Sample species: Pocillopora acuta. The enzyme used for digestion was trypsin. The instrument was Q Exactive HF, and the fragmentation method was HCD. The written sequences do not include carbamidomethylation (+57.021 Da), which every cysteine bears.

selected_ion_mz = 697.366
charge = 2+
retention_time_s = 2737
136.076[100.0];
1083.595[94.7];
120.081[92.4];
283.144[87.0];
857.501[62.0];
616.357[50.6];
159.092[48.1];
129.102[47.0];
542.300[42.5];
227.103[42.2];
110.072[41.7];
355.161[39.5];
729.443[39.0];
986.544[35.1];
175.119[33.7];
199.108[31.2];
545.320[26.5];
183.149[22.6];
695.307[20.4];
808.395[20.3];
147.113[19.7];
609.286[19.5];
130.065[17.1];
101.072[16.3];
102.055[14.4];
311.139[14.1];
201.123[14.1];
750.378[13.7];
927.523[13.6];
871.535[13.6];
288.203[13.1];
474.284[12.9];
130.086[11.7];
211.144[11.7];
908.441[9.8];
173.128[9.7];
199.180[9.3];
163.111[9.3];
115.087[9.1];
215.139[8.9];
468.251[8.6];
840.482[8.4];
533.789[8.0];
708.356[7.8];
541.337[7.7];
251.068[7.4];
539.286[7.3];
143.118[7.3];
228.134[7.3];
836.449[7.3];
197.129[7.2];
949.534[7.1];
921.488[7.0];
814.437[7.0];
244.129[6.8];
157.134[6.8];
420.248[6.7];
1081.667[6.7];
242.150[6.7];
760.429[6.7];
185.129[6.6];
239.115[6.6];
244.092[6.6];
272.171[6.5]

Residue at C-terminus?
Arginine [R].

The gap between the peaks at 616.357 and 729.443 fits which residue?
The spacing of 113.086 matches leucine or isoleucine (L/I), whose residue mass is 113.084.

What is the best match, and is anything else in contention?
YFPEQLAAWIR - almost certain, 99%

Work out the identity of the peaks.
Imm-Q at 101.072, Imm-E at 102.055, Imm-F at 120.081, Imm-Y at 136.076, int LA-CO at 157.134, Imm-W at 159.092, y1 at 175.119, int LA at 185.129, int PE-CO at 199.108, int PE at 227.103, int QL at 242.150, a2 at 283.144, y2 at 288.203, b2 at 311.139, int PEQ at 355.161, y3 at 474.284, y9-NH3 2+ at 533.789, int PEQLA at 539.286, y9 2+ at 542.300, y4 at 545.320, y5 at 616.357, y6 at 729.443, y7 at 857.501, y8 at 986.544, y9 at 1083.595